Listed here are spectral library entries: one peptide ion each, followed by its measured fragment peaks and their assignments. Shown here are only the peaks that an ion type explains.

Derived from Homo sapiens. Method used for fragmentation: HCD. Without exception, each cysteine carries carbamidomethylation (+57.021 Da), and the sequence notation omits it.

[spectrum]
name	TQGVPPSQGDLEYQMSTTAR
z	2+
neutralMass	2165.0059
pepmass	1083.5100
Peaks
mz=136.076 int=1 <immonium Y>; mz=175.118 int=3 <y1>; mz=230.113 int=16 <b2>; mz=270.108 int=1 <b3-NH3>; mz=282.145 int=2 <internal PPS>; mz=287.134 int=23 <b3>;
mz=313.150 int=1 <internal PSQ>; mz=358.208 int=12 <a4>; mz=368.192 int=1 <b4-H2O>; mz=369.179 int=1 <b4-NH3>; mz=386.202 int=8 <b4>; mz=410.202 int=2 <internal PPSQ>;
mz=535.283 int=2 <y5>; mz=582.250 int=4 <internal PPSQGD>; mz=666.325 int=2 <y6>; mz=794.375 int=2 <y7>; mz=795.394 int=2 <b8>; mz=842.386 int=4 <y15++>;
mz=881.914 int=2 <y16-H2O++>; mz=882.403 int=3 <y16-NH3++>; mz=890.910 int=100 <y16++>; mz=957.448 int=4 <y8>; mz=1074.513 int=1 <prec-H2O++>; mz=1086.485 int=2 <y9>;
mz=1199.567 int=3 <y10>; mz=1371.613 int=4 <y12>; mz=1586.704 int=2 <y14>; mz=1587.710 int=2 <y14 M+1>; mz=1683.757 int=3 <y15>; mz=1780.812 int=11 <y16>
Confidence in the match: confident

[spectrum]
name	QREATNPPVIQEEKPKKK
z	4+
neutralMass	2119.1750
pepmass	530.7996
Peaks
mz=129.102 int=26 <y1-H2O>; mz=130.086 int=4 <y1-NH3>; mz=147.113 int=9 <y1>; mz=169.134 int=13 <internal PV-CO>; mz=197.128 int=14 <internal PV>; mz=226.155 int=4 <internal KP>;
mz=275.208 int=7 <y2>; mz=284.645 int=5 <b5-H2O++>; mz=310.213 int=6 <internal PVI>; mz=341.666 int=10 <b6-H2O++>; mz=350.674 int=4 <b6++>; mz=414.209 int=6 <b3>;
mz=441.937 int=9 <y11+++>; mz=468.222 int=5 <b4-NH3>; mz=474.289 int=51 <y12+++>; mz=485.246 int=15 <b4>; mz=500.355 int=15 <y4>; mz=564.342 int=19 <y9++>;
mz=568.284 int=17 <b5-H2O>; mz=586.294 int=28 <b5>; mz=613.878 int=11 <y10++>; mz=653.399 int=8 <y11-H2O++>; mz=653.891 int=8 <y11-NH3++>; mz=662.403 int=100 <y11++>;
mz=672.342 int=9 <a6>; mz=682.324 int=10 <b6-H2O>; mz=683.314 int=15 <b6-NH3>; mz=700.337 int=82 <b6>; mz=710.930 int=68 <y12++>; mz=757.497 int=4 <y6>;
mz=886.535 int=9 <y7>; mz=1014.599 int=10 <y8>; mz=1127.677 int=10 <y9>
Confidence in the match: confident

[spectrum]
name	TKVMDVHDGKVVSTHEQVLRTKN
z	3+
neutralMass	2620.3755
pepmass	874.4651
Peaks
mz=110.071 int=18 <immonium H>; mz=212.139 int=17 <b2-H2O>; mz=230.149 int=100 <b2>; mz=311.206 int=26 <b3-H2O>; mz=329.217 int=68 <b3>; mz=460.259 int=20 <b4>;
mz=518.305 int=24 <y4>; mz=562.810 int=21 <y9++>; mz=575.284 int=33 <b5>; mz=631.392 int=18 <y5>; mz=656.851 int=18 <y11++>; mz=674.354 int=25 <b6>;
mz=730.461 int=13 <y6>; mz=765.065 int=14 <y20+++>; mz=765.393 int=28 <y20+++ M+1>; mz=798.085 int=38 <y21+++>; mz=798.417 int=75 <y21+++ M+1>; mz=811.413 int=21 <b7>;
mz=839.962 int=13 <y15-NH3++>; mz=848.475 int=35 <y15++>; mz=858.522 int=28 <y7>; mz=868.461 int=27 <prec-H2O+++>; mz=868.791 int=94 <prec-NH3+++>; mz=882.436 int=23 <b16++>;
mz=905.995 int=21 <y16++>; mz=906.492 int=31 <y16++ M+1>; mz=926.436 int=24 <b8>; mz=965.502 int=13 <y17-H2O++>; mz=966.006 int=21 <y17-NH3++>; mz=966.509 int=29 <y17-NH3++ M+1>;
mz=974.517 int=62 <y17++>; mz=987.557 int=34 <y8>; mz=1015.540 int=20 <y18-NH3++>; mz=1024.055 int=35 <y18++>; mz=1081.563 int=49 <y19++>; mz=1124.607 int=17 <y9>;
mz=1130.591 int=15 <b20++>; mz=1138.582 int=21 <y20-NH3++>; mz=1147.086 int=47 <y20++>; mz=1188.117 int=16 <y21-NH3++>; mz=1196.619 int=42 <y21++>; mz=1312.698 int=21 <y11>
Confidence in the match: confident

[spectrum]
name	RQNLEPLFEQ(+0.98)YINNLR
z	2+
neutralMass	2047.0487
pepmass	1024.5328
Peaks
mz=120.081 int=11 <immonium F>; mz=136.076 int=15 <immonium Y>; mz=157.108 int=19 <y1-H2O>; mz=175.119 int=34 <y1>; mz=229.094 int=6 <internal NN>; mz=277.119 int=6 <internal FE>;
mz=342.178 int=7 <internal INN>; mz=385.221 int=6 <y3-NH3>; mz=454.232 int=6 <internal NLEP>; mz=484.301 int=9 <a4>; mz=499.264 int=8 <y4-NH3>; mz=512.296 int=9 <b4>;
mz=516.294 int=6 <y4>; mz=613.344 int=7 <a5>; mz=624.310 int=17 <b5-NH3>; mz=641.337 int=46 <b5>; mz=792.438 int=12 <y6>; mz=851.476 int=10 <b7>;
mz=921.484 int=11 <y7>; mz=998.546 int=10 <b8>; mz=1015.531 int=11 <prec-H2O++>; mz=1016.019 int=100 <prec-NH3++>; mz=1050.534 int=6 <y8>; mz=1127.589 int=10 <b9>;
mz=1197.593 int=6 <y9>; mz=1228.634 int=7 <a10>; mz=1239.605 int=6 <b10-NH3>; mz=1256.629 int=18 <b10>; mz=1407.729 int=53 <y11>; mz=1419.698 int=11 <b11>;
mz=1504.795 int=6 <a12>; mz=1505.795 int=8 <a12 M+1>; mz=1532.792 int=7 <b12>; mz=1536.781 int=8 <y12>; mz=1646.813 int=6 <b13>; mz=1649.864 int=7 <y13>;
mz=1845.960 int=7 <a15>; mz=1873.943 int=13 <b15>; mz=1891.970 int=10 <y15>
Confidence in the match: confident